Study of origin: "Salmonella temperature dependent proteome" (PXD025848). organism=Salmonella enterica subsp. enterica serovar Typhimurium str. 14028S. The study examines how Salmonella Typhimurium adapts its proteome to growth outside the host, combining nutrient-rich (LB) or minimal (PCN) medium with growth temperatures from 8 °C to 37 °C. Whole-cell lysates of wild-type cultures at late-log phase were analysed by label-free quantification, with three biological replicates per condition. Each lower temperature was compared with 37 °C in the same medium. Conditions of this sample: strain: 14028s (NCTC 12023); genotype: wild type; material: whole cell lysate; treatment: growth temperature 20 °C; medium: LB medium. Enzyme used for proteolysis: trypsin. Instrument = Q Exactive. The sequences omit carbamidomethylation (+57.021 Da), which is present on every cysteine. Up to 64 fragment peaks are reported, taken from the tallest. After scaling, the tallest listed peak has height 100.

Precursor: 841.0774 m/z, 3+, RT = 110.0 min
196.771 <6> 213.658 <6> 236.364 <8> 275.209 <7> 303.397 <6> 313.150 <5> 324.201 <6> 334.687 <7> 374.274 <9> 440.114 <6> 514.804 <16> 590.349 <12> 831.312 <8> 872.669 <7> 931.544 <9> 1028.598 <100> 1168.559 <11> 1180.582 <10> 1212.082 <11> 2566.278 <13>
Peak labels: 275.209 -> y2, 374.274 -> y3, 514.804 -> y9^2, 590.349 -> y5, 931.544 -> y8, 1028.598 -> y9
Putative IDs: {"VSGGSYEYFEGM(ox)GLPDLISEVKK": "tentative, 60%", "other": "tentative, 40%"}
Precursor neutral mass: 2520.210 Da